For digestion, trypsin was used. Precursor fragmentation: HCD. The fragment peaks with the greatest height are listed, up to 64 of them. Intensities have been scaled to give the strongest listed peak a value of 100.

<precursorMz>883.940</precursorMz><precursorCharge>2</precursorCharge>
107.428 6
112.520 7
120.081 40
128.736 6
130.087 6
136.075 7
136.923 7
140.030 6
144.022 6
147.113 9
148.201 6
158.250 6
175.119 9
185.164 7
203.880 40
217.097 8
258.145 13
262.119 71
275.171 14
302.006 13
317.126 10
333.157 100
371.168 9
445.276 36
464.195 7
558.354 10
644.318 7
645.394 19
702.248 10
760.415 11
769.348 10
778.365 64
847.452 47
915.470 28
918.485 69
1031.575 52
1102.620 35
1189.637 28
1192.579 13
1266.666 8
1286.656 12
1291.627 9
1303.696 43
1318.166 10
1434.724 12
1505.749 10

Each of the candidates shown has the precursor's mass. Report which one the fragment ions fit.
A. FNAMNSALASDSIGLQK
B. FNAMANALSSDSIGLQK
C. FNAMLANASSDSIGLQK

Answer: A
Tally of matched b and y ions: 17 for A, 13 for B and 13 for C.

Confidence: confident
Fragment matches:
333.157 → b3
262.119 → b2
918.485 → y9
1031.575 → y10
847.452 → y8
1303.696 → y13
120.081 → immonium F
445.276 → y4
1102.620 → y11
1189.637 → y12
645.394 → y6
275.171 → y2
258.145 → y2-NH3
1286.656 → y13-NH3
1434.724 → y14
760.415 → y7
1505.749 → y15
317.126 → int NAM
558.354 → y5
147.113 → y1
464.195 → b4
130.087 → y1-NH3